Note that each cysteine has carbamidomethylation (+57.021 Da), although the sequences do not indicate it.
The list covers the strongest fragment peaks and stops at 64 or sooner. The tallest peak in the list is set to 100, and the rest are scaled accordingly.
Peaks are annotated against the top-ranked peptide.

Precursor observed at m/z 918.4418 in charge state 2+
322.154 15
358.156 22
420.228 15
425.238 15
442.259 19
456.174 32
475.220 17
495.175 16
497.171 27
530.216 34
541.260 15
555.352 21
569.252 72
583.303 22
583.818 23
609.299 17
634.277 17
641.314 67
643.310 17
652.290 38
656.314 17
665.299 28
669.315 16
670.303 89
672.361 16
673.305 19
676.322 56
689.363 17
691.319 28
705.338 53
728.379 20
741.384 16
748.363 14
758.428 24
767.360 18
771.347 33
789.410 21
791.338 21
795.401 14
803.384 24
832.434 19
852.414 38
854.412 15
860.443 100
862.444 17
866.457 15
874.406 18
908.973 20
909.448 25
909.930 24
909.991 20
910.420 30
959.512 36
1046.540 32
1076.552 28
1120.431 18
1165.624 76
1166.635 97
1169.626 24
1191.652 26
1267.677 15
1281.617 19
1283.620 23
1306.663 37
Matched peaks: b5 530.216 | y6 676.322 | y7 789.410 | y15-17^2+ 803.384 | y8 860.443 | precursor-18^2+ 909.448 | precursor-17^2+ 909.930 | y9 959.512 | y10 1046.540 | y12 1306.663
Proposed sequence: VNNSDPYSVALSELGDR
Match confidence: high
Could also be: n/a
PTMs: none
Elemental formula: C77H122N22O30
Calculated monoisotopic mass: 1834.8697 Da
Precursor error: -0.4 ppm
Explained intensity: 21%
Protein match: NADPH oxidase 2 (CYBB, P04839)
Species: Homo sapiens
Neutral mass: 1834.869 Da
Residues the ladder does not order: V1-D5, P6-Y7, S12-R17

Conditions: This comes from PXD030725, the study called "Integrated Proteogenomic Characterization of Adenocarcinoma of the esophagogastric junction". The sample originates from Homo sapiens. Sample details: material: esophagogastric junction tissue. Protein cleavage by trypsin. Mass spectrometer: autoflex.